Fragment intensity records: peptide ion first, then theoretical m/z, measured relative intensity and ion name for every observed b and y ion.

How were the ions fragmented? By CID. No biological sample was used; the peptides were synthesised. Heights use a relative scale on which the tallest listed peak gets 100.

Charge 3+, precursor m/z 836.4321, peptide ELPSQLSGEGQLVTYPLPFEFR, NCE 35
[243.134,1] = b2,
[322.187,2] = y2,
[348.179,2] = y5 2+,
[427.219,2] = b4,
[451.230,2] = y3,
[453.248,10] = y7 2+,
[534.779,6] = y8 2+,
[555.277,3] = b5,
[585.303,5] = y9 2+,
[598.298,2] = y4,
[634.837,3] = y10 2+,
[668.361,9] = b6,
[691.379,3] = y11 2+,
[695.351,16] = y5,
[755.393,10] = b7,
[783.919,15] = y13 2+,
[808.435,15] = y6,
[812.415,8] = b8,
[848.441,1] = y14 2+,
[876.951,4] = y15 2+,
[905.488,100] = y7,
[920.467,6] = y16 2+,
[941.457,5] = b9,
[977.009,5] = y17 2+,
[998.479,4] = b10,
[1041.039,2] = y18 2+,
[1068.551,14] = y8,
[1084.555,3] = y19 2+,
[1126.537,5] = b11,
[1133.081,6] = y20 2+,
[1169.599,20] = y9,
[1189.623,2] = y21 2+,
[1239.622,6] = b12,
[1268.667,2] = y10,
[1338.690,5] = b13,
[1439.738,3] = b14,
[1602.801,3] = b15

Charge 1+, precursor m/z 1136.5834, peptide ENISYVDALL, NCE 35
[530.318,2] = y5,
[607.272,2] = b5,
[693.382,2] = y6,
[706.341,7] = b6,
[780.414,2] = y7,
[821.368,7] = b7,
[892.405,28] = b8,
[893.498,1] = y8,
[1005.489,100] = b9

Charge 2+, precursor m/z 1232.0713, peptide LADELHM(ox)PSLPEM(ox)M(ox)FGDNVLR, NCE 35
[501.314,28] = y4,
[542.282,4] = b5,
[562.276,4] = b10 2+,
[616.341,2] = y5,
[673.363,6] = y6,
[679.341,28] = b6,
[727.344,2] = y12 2+,
[820.431,6] = y7,
[826.376,72] = b7,
[892.904,4] = y15 2+,
[924.404,2] = b16 2+,
[961.434,10] = y16 2+,
[967.467,6] = y8,
[981.918,4] = b17 2+,
[1010.461,6] = b9,
[1017.976,6] = y17 2+,
[1082.497,16] = y18 2+,
[1088.473,2] = b19 2+,
[1114.502,8] = y9,
[1123.545,38] = b10,
[1140.011,8] = y19 2+,
[1145.015,2] = b20 2+,
[1175.529,4] = y20 2+,
[1340.597,62] = y11,
[1349.641,6] = b12,
[1453.681,6] = y12,
[1540.713,4] = y13,
[1637.766,100] = y14,
[1784.802,16] = y15,
[1962.828,8] = b17

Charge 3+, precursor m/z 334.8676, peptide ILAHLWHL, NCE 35
[132.102,1] = y1,
[218.139,2] = b4 2+,
[227.175,10] = b2,
[228.124,1] = y3 2+,
[284.666,5] = y4 2+,
[353.195,6] = y5 2+,
[388.714,100] = y6 2+,
[435.271,3] = b4,
[436.250,10] = b7 2+,
[445.256,82] = y7 2+,
[455.240,2] = y3,
[568.324,3] = y4

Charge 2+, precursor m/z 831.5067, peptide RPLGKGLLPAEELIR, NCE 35
[254.161,6] = b2,
[288.203,5] = y2,
[367.245,5] = b3,
[401.287,44] = y3,
[424.267,6] = b4,
[470.777,2] = y8 2+,
[502.324,3] = b10 2+,
[527.319,3] = y9 2+,
[530.330,100] = y4,
[552.362,24] = b5,
[555.830,3] = y10 2+,
[566.846,6] = b11 2+,
[609.383,6] = b6,
[619.877,3] = y11 2+,
[631.367,27] = b12 2+,
[648.388,5] = y12 2+,
[659.372,8] = y5,
[687.909,27] = b13 2+,
[704.930,5] = y13 2+,
[722.467,23] = b7,
[730.409,11] = y6,
[744.451,21] = b14 2+,
[753.456,27] = y14 2+,
[827.462,5] = y7,
[835.551,23] = b8,
[932.604,5] = b9,
[940.546,23] = y8,
[1003.641,13] = b10,
[1053.630,13] = y9,
[1110.652,45] = y10,
[1132.684,84] = b11,
[1238.747,15] = y11,
[1261.726,55] = b12,
[1295.768,19] = y12,
[1374.810,13] = b13,
[1408.852,19] = y13,
[1487.894,56] = b14,
[1505.905,61] = y14

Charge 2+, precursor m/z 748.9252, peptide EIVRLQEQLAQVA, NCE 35
[317.182,2] = y3,
[388.219,3] = y4,
[498.303,2] = b4,
[501.303,1] = y5,
[555.319,7] = b9 2+,
[578.328,1] = y10 2+,
[590.838,22] = b10 2+,
[611.388,2] = b5,
[629.362,2] = y6,
[654.867,60] = b11 2+,
[684.404,6] = y12 2+,
[704.401,100] = b12 2+,
[739.446,13] = b6,
[868.489,4] = b7,
[886.463,1] = y8,
[996.547,3] = b8,
[1109.631,6] = b9,
[1180.668,9] = b10,
[1308.727,2] = b11

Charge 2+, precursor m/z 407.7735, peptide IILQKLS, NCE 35
[219.134,3] = y2,
[227.175,44] = b2,
[294.689,12] = y5 2+,
[347.229,6] = y3,
[351.231,6] = y6 2+,
[355.252,21] = b6 2+,
[468.318,4] = b4,
[588.372,100] = y5,
[596.413,3] = b5,
[701.456,4] = y6,
[709.497,10] = b6

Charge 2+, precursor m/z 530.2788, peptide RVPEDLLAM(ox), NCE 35
[166.053,20] = y1,
[237.090,41] = y2,
[256.177,14] = b2,
[299.153,3] = b5 2+,
[350.174,22] = y3,
[355.695,17] = b6 2+,
[412.237,8] = b7 2+,
[447.756,31] = b8 2+,
[463.258,10] = y4,
[482.272,14] = b4,
[578.285,3] = y5,
[597.299,5] = b5,
[707.328,3] = y6,
[710.383,32] = b6,
[804.381,31] = y7,
[823.467,98] = b7,
[894.504,100] = b8

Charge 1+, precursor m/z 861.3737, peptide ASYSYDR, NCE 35
[290.146,8] = y2,
[322.140,16] = b3,
[409.172,20] = b4,
[453.209,27] = y3,
[540.241,26] = y4,
[572.235,14] = b5,
[687.262,53] = b6,
[703.305,100] = y5,
[790.337,30] = y6